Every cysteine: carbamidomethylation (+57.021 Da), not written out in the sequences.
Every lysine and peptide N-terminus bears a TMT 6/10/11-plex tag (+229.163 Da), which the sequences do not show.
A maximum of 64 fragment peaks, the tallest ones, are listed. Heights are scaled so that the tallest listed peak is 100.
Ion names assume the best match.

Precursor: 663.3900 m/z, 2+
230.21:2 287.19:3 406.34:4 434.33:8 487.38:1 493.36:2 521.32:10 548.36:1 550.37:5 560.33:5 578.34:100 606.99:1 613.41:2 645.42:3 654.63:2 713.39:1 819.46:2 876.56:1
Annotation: y4 487.38
Peptide: ANVVPEALQR - 0.90
Formula: C55[13C]4H101N16[15N]O17
Theoretical neutral mass: 1324.7666 Da
Mass error: -0.9 ppm
Backbone bonds with an ion: 1 of 9
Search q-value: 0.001
Residues whose order the peaks leave open: A1-E6, A7-R10

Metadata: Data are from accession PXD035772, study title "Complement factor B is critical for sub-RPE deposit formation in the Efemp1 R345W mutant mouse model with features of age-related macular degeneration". The sample was obtained from Mus musculus. Protein cleavage by trypsin. Data were collected with CID fragmentation on Orbitrap Fusion Lumos. Fragments were measured at unit resolution, so match them within 0.5 m/z.